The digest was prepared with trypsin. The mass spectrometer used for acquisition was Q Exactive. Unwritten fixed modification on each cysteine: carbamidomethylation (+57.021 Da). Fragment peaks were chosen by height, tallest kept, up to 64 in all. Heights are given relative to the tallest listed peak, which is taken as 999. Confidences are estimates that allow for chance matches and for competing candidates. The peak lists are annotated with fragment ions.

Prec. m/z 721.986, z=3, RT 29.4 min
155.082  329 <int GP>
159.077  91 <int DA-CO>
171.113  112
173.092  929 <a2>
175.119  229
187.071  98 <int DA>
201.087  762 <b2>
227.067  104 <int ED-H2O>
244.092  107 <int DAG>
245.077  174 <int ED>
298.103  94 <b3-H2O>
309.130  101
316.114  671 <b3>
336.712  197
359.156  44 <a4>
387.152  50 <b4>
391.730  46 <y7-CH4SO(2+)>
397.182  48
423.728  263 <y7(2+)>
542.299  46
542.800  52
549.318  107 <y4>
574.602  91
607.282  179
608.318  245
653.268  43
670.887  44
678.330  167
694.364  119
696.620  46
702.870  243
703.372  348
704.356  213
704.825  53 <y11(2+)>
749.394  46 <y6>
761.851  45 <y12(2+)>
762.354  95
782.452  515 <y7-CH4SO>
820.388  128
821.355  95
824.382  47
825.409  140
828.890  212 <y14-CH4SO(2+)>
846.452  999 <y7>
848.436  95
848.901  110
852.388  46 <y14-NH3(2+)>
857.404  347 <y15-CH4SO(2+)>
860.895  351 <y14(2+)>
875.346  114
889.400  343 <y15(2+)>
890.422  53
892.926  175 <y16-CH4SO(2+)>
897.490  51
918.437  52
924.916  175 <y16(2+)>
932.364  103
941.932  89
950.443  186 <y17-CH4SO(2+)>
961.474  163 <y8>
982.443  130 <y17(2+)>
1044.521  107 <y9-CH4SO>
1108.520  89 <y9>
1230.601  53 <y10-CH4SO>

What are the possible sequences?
{"AEDAGPTNNWM[+15.9949]DPAEM[+15.9949]RVK": "99%"}

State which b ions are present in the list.
b2, b3 and b4.